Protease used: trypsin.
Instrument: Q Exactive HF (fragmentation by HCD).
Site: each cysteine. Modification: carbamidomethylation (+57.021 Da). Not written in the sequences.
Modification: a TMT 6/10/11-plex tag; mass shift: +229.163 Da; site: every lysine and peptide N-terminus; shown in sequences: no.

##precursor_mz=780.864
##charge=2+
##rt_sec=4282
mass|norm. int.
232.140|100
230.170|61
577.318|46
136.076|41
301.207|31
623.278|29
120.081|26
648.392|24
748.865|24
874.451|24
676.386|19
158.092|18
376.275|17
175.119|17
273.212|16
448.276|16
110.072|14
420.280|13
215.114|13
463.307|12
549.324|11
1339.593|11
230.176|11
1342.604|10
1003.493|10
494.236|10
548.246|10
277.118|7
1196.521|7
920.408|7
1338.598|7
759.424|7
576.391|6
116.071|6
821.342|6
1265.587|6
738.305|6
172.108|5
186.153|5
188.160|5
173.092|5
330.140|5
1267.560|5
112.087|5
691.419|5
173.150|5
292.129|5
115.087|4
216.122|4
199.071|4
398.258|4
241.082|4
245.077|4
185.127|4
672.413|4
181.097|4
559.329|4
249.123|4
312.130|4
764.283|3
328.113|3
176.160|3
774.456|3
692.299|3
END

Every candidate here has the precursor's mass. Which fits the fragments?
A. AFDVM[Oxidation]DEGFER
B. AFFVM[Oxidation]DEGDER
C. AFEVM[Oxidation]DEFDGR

C
For the b and y ions, the match counts are 3 for A, 3 for B and 9 for C.

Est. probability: 0.99
Peaks accounted for: 232.140 [y2] | 230.170 [cleaved tag] | 577.318 [b3] | 301.207 [b1] | 623.278 [y5] | 120.081 [imm F] | 648.392 [a4] | 748.865 [parent-CH4SO^2] | 874.451 [b6-CH4SO] | 676.386 [b4] | 158.092 [y1-NH3] | 175.119 [y1] | 273.212 [a1] | 448.276 [b2] | 420.280 [a2] | 215.114 [y2-NH3] | 549.324 [a3] | 1003.493 [b7-CH4SO] | 494.236 [y4] | 277.118 [internal-FE] | 1196.521 [y10-CH4SO] | 920.408 [y8-CH4SO] | 759.424 [b5-CH4SO] | 821.342 [y7-CH4SO] | 1265.587 [b9-CH4SO] | 738.305 [y6] | 330.140 [y3-NH3] | 112.087 [imm R-NH3] | 245.077 [internal-DE] | 249.123 [internal-FE-CO]